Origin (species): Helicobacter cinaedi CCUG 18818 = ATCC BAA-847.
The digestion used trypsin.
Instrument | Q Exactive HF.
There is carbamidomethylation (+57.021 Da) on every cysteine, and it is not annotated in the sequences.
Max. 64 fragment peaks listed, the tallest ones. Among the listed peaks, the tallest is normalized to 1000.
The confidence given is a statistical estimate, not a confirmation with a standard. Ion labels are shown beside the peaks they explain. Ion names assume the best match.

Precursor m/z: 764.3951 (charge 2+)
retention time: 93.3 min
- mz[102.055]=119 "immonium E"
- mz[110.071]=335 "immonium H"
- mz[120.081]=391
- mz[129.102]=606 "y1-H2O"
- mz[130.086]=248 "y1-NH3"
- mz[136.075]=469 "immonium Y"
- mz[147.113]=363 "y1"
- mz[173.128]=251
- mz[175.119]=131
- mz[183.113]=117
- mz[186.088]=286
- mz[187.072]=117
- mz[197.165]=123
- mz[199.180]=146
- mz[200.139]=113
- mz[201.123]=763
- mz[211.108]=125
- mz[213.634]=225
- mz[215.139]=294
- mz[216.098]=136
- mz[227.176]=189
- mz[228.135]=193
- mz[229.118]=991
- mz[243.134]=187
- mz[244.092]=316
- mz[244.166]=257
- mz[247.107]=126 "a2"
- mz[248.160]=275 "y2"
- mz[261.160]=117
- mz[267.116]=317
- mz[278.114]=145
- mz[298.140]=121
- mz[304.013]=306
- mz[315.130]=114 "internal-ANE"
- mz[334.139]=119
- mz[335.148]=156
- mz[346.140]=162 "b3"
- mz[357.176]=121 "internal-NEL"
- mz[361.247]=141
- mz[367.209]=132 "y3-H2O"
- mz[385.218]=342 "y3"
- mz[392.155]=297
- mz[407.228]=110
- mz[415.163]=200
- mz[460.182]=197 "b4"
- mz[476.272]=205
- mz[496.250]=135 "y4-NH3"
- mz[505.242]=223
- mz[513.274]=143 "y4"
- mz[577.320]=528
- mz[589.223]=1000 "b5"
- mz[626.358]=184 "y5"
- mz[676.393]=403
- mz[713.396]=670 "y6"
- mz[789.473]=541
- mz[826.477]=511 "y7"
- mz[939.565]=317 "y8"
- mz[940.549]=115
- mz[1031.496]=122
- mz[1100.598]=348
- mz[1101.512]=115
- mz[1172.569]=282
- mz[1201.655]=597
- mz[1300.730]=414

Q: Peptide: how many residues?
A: It has 13 residues.

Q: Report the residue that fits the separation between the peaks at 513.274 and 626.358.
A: The difference is 113.084, which corresponds to leucine or isoleucine (L/I), residue mass 113.084.

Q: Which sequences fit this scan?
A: (pyro)-QYANELLSIQHTK, high, 99%